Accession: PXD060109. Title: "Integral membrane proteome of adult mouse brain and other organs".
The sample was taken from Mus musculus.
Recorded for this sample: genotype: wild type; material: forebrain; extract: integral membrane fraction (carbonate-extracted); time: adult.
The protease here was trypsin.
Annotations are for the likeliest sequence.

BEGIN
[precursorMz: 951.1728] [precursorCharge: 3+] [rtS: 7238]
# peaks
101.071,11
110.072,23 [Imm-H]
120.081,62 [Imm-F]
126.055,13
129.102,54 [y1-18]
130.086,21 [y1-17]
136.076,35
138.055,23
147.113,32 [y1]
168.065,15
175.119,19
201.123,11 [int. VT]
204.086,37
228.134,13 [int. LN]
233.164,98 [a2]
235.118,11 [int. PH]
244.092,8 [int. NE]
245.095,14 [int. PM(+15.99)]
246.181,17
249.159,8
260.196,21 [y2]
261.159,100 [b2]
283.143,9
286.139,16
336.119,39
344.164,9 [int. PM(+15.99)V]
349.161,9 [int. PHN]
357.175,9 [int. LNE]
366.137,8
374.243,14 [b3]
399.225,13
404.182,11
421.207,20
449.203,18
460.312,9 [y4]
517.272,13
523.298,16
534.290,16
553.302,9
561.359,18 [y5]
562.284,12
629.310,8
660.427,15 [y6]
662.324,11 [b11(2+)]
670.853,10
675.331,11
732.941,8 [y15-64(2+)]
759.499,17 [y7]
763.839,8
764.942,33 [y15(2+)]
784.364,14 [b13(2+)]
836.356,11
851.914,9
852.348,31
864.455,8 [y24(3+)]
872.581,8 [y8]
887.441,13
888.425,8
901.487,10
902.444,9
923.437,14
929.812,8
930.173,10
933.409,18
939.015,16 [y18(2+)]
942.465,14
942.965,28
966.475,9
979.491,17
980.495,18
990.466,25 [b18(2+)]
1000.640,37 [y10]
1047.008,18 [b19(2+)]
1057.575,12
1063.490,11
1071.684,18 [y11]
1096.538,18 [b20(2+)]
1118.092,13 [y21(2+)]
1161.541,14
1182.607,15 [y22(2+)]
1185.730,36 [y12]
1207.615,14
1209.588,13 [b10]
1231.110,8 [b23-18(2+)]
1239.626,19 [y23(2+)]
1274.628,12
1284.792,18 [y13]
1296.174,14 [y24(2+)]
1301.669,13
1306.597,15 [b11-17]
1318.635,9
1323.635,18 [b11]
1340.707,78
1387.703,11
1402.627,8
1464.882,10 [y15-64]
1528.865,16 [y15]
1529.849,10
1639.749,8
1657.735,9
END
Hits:
1. LFLNEDDKPHNPM(+15.99)VNAGAIVVTSLIK | 0.99
Modifications: oxidation on M13
Chemical formula: C127H207N33O39S
Explained intensity: 53%
Bond coverage: 18 of 25
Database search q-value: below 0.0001
Neutral mass: 2850.497 Da